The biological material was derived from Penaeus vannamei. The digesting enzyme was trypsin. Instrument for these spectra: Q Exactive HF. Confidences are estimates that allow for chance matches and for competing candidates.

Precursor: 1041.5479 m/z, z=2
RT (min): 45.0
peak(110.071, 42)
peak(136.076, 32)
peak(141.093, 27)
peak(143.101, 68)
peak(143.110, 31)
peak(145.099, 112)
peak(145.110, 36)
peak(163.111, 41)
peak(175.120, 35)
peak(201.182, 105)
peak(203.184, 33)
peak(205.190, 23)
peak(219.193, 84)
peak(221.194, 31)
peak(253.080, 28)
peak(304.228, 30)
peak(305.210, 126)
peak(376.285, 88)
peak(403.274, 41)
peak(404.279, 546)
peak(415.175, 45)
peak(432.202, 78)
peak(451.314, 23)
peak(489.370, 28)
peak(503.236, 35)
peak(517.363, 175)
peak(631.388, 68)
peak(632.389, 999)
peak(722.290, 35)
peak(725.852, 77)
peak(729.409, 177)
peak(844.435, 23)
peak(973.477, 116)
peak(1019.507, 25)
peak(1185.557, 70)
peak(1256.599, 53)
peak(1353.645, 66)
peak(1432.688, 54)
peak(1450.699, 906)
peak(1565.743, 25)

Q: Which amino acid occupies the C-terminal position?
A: R = arginine.

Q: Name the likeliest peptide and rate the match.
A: (+304.21)-VIDPPAPDEDILAPC(+57.02)R, almost certain, 99%

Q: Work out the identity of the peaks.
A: 632.389 [b3], 1450.699 [y13], 404.279 [b1], 729.409 [y6], 517.363 [b2], 305.210 [tag ion], 973.477 [y8], 376.285 [a1], 432.202 [y3], 725.852 [y13 2+], 1185.557 [y10], 1353.645 [y12], 1432.688 [y13-H2O], 1256.599 [y11], 415.175 [y3-NH3], 175.120 [y1], 503.236 [y4], 489.370 [a2], 1565.743 [y14], 844.435 [y7]

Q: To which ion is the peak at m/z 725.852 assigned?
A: m/z 725.852 is identified as y13 2+, representing the last 13 residues (PPAPDEDILAPCR), charge 2+.

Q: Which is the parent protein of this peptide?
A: Calcium-activated chloride channel regulator-1-like protein (A0A7U3TPT3), residues 782 to 797; the same sequence is also encoded elsewhere (other genes: 1).

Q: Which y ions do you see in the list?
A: y1, y3, y4, y6, y7, y8, y10, y11, y12, y13 and y14.

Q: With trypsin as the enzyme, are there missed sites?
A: No missed cleavages.